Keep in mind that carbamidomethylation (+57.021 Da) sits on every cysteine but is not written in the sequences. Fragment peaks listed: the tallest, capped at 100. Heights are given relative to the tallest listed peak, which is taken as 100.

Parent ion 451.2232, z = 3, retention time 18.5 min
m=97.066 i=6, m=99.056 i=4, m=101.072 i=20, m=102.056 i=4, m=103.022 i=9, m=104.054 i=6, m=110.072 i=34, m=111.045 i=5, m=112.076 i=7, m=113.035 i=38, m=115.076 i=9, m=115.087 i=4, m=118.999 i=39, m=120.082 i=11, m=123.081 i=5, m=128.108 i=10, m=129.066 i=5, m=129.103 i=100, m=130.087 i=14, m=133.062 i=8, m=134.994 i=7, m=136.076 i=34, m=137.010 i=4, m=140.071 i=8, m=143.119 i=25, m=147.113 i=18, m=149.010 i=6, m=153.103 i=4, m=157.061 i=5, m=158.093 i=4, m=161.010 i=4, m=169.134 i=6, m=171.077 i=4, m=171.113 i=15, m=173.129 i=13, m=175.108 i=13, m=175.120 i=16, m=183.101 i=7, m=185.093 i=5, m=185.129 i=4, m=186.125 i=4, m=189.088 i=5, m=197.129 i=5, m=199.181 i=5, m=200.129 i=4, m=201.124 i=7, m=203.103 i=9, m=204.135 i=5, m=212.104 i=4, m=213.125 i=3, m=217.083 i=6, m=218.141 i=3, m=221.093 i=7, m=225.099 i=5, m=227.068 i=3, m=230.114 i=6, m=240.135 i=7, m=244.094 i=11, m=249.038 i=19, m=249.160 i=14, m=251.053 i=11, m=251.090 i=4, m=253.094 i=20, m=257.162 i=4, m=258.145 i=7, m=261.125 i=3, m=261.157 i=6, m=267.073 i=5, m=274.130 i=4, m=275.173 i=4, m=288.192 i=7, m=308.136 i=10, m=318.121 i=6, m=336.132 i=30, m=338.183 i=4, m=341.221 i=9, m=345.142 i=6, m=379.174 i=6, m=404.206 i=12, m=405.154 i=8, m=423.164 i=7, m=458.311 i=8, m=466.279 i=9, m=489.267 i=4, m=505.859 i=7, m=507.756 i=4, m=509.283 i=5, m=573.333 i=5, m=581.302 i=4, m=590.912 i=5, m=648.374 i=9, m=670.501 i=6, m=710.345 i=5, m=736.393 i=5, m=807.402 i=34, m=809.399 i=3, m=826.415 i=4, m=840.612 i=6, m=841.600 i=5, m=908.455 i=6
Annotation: 175.120 -> y1 +R | 338.183 -> y2 +Y | 466.279 -> y3 +K | 581.302 -> y4 +D | 710.345 -> y5 +E | 807.402 -> y6 +P | 404.206 -> y6 2+ | 908.455 -> y7 +T | 201.124 -> b2 +VT | 158.093 -> y1-NH3 | 173.129 -> a2 | 101.072 -> Imm-Q | 102.056 -> Imm-E | 136.076 -> Imm-Y
ID: VTDQTPEDKYR, probability 0.99
Elemental formula: C57H90N16O22 | Calculated monoisotopic mass: 1350.6416 Da | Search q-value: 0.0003

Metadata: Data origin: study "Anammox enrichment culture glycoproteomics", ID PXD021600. Species listed for the study: Candidatus Kuenenia stuttgartensis and Candidatus Brocadia sapporoensis. The study characterises the surface-layer protein glycosylation of anammox bacteria, mainly Ca. Kuenenia stuttgartiensis, using a new untargeted glycoproteomics approach that bins glycan masses from high-resolution shotgun proteomics data. Enrichment culture biomass and a gel-isolated putative surface-layer protein of Ca. Brocadia sapporoensis were analysed. The sample: material: enrichment culture biomass. Digestion protease: trypsin. Fragmentation: HCD; instrument: Q Exactive.